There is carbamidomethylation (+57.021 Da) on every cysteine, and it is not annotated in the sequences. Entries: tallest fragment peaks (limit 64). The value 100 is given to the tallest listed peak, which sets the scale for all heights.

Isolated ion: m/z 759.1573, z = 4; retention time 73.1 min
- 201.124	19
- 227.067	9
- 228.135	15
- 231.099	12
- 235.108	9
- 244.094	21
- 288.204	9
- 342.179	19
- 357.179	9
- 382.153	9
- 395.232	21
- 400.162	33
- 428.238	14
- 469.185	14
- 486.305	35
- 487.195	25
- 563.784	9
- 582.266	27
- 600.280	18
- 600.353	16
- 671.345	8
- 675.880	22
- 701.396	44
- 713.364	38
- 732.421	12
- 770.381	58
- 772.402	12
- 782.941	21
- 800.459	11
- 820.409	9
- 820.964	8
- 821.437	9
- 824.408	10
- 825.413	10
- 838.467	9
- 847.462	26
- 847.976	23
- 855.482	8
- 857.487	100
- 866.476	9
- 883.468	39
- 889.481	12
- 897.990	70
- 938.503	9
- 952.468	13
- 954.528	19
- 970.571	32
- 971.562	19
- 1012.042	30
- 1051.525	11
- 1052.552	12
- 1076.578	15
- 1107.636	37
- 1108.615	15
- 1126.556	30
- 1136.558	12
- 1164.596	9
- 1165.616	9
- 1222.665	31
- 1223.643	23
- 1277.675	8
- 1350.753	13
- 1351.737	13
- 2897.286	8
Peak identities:
486.31  y4
600.35  y5 +N
701.40  y6 +T
800.46  y7 +V
857.49  y8 +G
970.57  y9 +L
1107.64  y10 +H
1222.67  y11 +D
1350.75  y12 +K
675.88  y12 2+
732.42  y13 2+ +I
782.94  y14 2+ +T
847.46  y15 2+ +E
897.99  y16 2+ +T
954.53  y17 2+ +L
1012.04  y18 2+ +D
400.16  b3 +DFH
487.20  b4 +S
600.28  b5 +L
713.36  b6 +L
770.38  b7 +G
883.47  b8 +L
1126.56  b10 +QD
563.78  b10 2+
838.47  y15-H2O 2+
889.48  y16-NH3 2+
382.15  b3-H2O
469.19  b4-H2O
582.27  b5-H2O
235.11  a2
201.12  SL internal
231.10  TE internal
244.09  QD internal
357.18  LQD internal
Best hit: DFHSLLGLQDLTETIKDHLGVTNPLTR
ID confidence: firm, 99%
Formula: C134H217N37O43; Backbone bonds with an ion: 21 of 26; Protein match: Leukotriene A-4 hydrolase-like (LOC113521756, A0A6J1X1Z8); Residues: 364-390; Organism: Galleria mellonella

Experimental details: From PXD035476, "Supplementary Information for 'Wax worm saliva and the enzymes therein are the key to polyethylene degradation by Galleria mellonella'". The specimen is from Galleria mellonella. Conditions of this sample: material: saliva; time: larva; medium: beeswax. Cleavage enzyme: trypsin. Analysis was carried out on Q Exactive HF.